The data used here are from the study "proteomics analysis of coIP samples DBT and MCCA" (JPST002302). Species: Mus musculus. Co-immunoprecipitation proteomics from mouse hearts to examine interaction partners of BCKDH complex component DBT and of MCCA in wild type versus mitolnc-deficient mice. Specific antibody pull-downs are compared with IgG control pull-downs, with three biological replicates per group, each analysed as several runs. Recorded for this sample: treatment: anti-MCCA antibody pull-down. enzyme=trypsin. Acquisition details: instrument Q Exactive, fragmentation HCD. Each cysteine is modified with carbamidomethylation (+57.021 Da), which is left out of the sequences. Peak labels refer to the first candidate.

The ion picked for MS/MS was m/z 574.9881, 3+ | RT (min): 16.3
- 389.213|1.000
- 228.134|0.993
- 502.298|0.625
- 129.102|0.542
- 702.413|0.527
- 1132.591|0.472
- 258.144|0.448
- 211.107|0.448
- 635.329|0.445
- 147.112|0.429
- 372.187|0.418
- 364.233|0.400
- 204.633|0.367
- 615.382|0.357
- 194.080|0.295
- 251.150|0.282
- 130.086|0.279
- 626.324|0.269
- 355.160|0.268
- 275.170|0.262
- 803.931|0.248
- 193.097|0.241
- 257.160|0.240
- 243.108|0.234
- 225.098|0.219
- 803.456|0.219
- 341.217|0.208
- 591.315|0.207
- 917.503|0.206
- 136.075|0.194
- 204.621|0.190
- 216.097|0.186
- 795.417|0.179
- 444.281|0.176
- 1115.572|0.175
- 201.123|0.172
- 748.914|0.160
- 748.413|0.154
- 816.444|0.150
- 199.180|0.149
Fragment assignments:
y1-H2O	129.102
y1-NH3	130.086
y1	147.112
internal SL	201.123
b2-NH3	211.107
internal SQ	216.097
internal HS	225.098
b2	228.134
internal QN	243.108
internal LH	251.150
y2-H2O	257.160
y2-NH3	258.144
y2	275.170
b3	341.217
internal LLH	364.233
y3-NH3	372.187
y3	389.213
y4	502.298
y5	615.382
y11-H2O++	626.324
y11++	635.329
y6	702.413
y13++	748.413
y13++ isotope	748.914
y7	803.456
y14-NH3++	803.931
y8	917.503
y10-NH3	1115.572
y10	1132.591
Peptide: VQLLHSQNTSLINQK
Reliability: 99%
Other contenders: none
Modifications: none
Precursor mass error: +0.0 ppm
Share of listed intensity explained: 81%
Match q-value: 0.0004
Measured neutral mass: 1721.942 Da